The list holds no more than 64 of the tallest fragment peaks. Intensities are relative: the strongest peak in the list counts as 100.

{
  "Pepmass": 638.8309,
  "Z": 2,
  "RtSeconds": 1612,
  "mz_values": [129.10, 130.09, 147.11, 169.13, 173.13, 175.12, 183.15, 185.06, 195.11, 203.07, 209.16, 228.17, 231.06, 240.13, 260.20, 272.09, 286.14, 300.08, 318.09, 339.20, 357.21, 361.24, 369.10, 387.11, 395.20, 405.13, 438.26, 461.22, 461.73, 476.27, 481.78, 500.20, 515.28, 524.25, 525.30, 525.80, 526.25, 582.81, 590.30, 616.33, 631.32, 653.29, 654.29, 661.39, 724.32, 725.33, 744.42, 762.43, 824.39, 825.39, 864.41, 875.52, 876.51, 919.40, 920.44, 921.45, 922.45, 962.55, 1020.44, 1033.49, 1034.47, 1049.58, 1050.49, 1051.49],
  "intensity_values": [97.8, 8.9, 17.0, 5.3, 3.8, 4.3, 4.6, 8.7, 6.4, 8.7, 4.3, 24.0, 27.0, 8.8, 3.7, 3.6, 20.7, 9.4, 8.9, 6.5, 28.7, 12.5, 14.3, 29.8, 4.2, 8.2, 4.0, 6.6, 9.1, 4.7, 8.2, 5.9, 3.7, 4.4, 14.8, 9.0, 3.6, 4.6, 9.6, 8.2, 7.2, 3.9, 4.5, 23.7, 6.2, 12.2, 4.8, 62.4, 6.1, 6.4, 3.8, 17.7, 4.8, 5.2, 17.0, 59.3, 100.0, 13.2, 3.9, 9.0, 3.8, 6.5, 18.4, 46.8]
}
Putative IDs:
1) VKEPVAEEYGR 90%
Precursor error: +1.0 ppm | Cleavages seen: 7 of 10 | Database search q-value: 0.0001 | Protein match: Alanine dehydrogenase (RAM_40805, A0A9R0P5D0) | Protein positions: 74-84 | Protein's organism: Amycolatopsis mediterranei | Order not fixed by the main ion series: V1-K2, P4-V5, Y9-G10
Fragment annotation: y1 at 175.12; y3 at 395.20; y4 at 524.25; y5 at 653.29; y6 at 724.32; y8 at 920.44; b2 at 228.17; b3 at 357.21; b3-H2O at 339.20

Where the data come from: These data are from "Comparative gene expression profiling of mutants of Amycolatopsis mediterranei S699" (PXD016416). Taxon: Amycolatopsis mediterranei S699. Conditions of this sample: material: cells. Proteins were cut into peptides with trypsin. Data acquired on Q Exactive.